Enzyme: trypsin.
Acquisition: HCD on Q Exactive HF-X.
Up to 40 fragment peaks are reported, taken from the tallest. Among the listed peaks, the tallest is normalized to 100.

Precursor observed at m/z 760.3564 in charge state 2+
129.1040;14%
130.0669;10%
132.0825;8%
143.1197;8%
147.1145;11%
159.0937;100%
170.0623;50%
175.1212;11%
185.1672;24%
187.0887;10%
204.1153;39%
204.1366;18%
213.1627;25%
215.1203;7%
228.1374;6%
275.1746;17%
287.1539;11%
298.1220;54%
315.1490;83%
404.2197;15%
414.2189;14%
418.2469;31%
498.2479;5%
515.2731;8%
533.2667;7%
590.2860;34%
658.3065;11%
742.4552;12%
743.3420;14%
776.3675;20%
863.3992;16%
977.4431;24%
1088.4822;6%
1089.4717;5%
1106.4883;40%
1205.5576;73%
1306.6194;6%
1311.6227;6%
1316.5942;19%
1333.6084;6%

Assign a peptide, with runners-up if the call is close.
1) WQVENSWGEEAGK | almost certain, 99%

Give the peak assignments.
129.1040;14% y1-H2O
130.0669;10% ?
132.0825;8% ?
143.1197;8% ?
147.1145;11% y1
159.0937;100% imm W
170.0623;50% ?
175.1212;11% ?
185.1672;24% ?
187.0887;10% ?
204.1153;39% ?
204.1366;18% y2
213.1627;25% ?
215.1203;7% ?
228.1374;6% QV internal
275.1746;17% y3
287.1539;11% a2
298.1220;54% b2-NH3
315.1490;83% b2
404.2197;15% y4
414.2189;14% b3
418.2469;31% ?
498.2479;5% ?
515.2731;8% ?
533.2667;7% y5
590.2860;34% y6
658.3065;11% y12-H2O++
742.4552;12% ?
743.3420;14% ?
776.3675;20% y7
863.3992;16% y8
977.4431;24% y9
1088.4822;6% y10-H2O
1089.4717;5% ?
1106.4883;40% y10
1205.5576;73% y11
1306.6194;6% ?
1311.6227;6% ?
1316.5942;19% y12-NH3
1333.6084;6% y12

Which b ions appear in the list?
b2 and b3.